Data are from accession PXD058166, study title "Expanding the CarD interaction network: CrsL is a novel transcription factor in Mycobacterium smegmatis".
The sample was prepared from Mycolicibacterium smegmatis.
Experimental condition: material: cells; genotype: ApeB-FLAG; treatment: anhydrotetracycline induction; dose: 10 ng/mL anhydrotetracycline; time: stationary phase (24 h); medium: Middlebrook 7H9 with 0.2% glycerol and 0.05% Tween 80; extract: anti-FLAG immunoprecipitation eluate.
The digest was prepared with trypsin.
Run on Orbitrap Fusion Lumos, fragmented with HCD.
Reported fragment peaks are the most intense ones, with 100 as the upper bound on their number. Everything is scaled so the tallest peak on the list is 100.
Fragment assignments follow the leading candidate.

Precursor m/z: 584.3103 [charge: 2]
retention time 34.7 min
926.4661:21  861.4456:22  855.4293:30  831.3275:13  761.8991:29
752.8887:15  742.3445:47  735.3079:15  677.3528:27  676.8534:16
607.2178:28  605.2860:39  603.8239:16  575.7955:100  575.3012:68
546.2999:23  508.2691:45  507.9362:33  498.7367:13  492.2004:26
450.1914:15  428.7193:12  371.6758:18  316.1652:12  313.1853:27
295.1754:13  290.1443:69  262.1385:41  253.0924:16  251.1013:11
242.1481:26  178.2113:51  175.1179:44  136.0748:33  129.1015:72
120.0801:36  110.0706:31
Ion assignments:
y1 +R	175.1179
y2 +D	290.1443
y4 +SD	492.2004
y5 +L	605.2860
y6 +H	742.3445
y6++	371.6758
y7 +I	855.4293
y8 +A	926.4661
b2 +QL	242.1481
b3 +A	313.1853
b3-H2O	295.1754
b5-NH3	546.2999
b8-NH3	861.4456
precursor-H2O++	575.3012
precursor-NH3++	575.7955
H immonium	110.0706
Peptide: QLAIHLSDDR
Chance of being right: 99%
Calculated monoisotopic mass: 1166.6044 Da
Share of listed intensity explained: 52%
Cleavages seen: 7 of 9
Source protein: Probable M18 family aminopeptidase 2 (apeB, I7FLC6)
Position in protein: 149-158
Taxon: Mycolicibacterium smegmatis
Cleavage: one end was not made by the enzyme
Residues the ladder does not order: Q1-L2, S7-D8